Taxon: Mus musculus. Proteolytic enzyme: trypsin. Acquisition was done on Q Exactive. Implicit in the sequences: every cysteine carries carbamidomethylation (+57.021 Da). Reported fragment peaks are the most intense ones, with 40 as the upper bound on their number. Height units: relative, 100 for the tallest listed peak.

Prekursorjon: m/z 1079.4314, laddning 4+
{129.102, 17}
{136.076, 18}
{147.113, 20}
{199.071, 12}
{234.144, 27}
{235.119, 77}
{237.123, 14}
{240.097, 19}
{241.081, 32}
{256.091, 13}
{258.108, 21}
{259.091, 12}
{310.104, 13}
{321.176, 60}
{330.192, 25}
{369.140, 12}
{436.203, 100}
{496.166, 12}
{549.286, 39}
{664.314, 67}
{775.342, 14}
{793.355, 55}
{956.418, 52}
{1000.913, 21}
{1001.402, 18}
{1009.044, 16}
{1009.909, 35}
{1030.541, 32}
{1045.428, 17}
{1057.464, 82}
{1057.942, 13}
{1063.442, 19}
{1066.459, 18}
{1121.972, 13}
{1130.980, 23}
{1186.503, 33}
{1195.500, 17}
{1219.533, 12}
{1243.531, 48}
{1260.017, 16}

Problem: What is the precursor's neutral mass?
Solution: 4313.696 Da, found by subtracting 1.00728 from the m/z and multiplying the difference by 4.

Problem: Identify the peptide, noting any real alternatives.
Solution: HPINDENQDGVMHSDGTGNLEEEQES[Phospho]EGETYEDIDSSK
Match probability: 0.98

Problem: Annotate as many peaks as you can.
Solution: 147.113 (y1+), 234.144 (y2+), 321.176 (y3+), 436.203 (y4+), 549.286 (y5+), 664.314 (y6+), 793.355 (y7+), 956.418 (y8+), 1057.464 (y9+), 1186.503 (y10+), 1243.531 (y11+), 235.119 (b2+), 1063.442 (b9+), 1219.533 (b11+), 1009.909 (b19++), 1066.459 (b20++), 1130.980 (b21++), 1195.500 (b22++), 1260.017 (b23++), 129.102 (y1-H2O+), 775.342 (y7-H2O+), 330.192 (b3-H2O+), 1045.428 (b9-H2O+), 1000.913 (b19-H2O++), 1001.402 (b19-NH3++), 1057.942 (b20-NH3++), 1121.972 (b21-H2O++), 240.097 (int EQ-H2O), 241.081 (int EE-H2O), 258.108 (int EQ), 259.091 (int EE), 136.076 (Y immonium)

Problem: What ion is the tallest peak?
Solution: The signal at m/z 436.203 is annotated y4+: the last 4 residues (DSSK), charge 1+.

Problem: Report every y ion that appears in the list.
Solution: y1, y2, y3, y4, y5, y6, y7, y8, y9, y10 and y11.

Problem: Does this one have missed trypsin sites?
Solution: None were missed.